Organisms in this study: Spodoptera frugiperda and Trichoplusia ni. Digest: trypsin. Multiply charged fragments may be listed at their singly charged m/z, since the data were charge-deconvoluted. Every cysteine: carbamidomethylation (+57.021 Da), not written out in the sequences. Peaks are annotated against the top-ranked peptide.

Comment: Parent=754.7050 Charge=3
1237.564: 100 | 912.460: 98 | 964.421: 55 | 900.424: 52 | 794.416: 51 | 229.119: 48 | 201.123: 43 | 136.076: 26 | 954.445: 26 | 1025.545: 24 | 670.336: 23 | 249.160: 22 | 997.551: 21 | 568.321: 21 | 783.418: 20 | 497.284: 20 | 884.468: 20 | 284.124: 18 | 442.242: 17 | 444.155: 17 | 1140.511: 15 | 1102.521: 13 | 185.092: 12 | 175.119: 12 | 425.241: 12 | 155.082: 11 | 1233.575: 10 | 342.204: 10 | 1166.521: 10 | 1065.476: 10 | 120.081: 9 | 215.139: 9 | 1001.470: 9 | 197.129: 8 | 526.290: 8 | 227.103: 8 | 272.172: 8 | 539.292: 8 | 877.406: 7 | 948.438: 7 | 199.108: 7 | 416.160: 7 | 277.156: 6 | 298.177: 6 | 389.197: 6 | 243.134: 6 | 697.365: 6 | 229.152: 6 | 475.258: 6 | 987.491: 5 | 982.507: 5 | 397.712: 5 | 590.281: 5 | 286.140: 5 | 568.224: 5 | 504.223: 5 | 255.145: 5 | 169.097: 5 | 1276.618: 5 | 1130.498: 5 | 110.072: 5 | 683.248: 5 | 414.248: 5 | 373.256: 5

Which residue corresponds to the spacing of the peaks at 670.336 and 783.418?
The difference is 113.082, which corresponds to leucine or isoleucine (L/I), residue mass 113.084.

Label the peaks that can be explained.
175.119  y1+
272.172  y2+
497.284  y4+
568.321  y5+
697.365  y6+
794.416  y7+
397.712  y7++
954.445  y8+
1140.511  y10+
1237.564  y11+
442.242  b4+
539.292  b5+
670.336  b6+
783.418  b7+
912.460  b8+
1025.545  b9+
255.145  y2-NH3+
389.197  y7-NH3++
1065.476  y9-H2O+
414.248  a4+
884.468  a8+
997.551  a9+
155.082  int(PG)
169.097  int(AP)
199.108  int(PE-CO)
215.139  int(LE-CO)
227.103  int(PE)
243.134  int(LE)
284.124  int(PGE)
286.140  int(DGI)
444.155  int(PGEC)

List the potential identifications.
1. RDGIPMLEIPGECPEAPQPR | 0.99

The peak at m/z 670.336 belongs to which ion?
The annotation at m/z 670.336 is b6+, which stands for the first 6 residues (RDGIPM), charge 1+.

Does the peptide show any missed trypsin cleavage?
1 left uncut: after R1.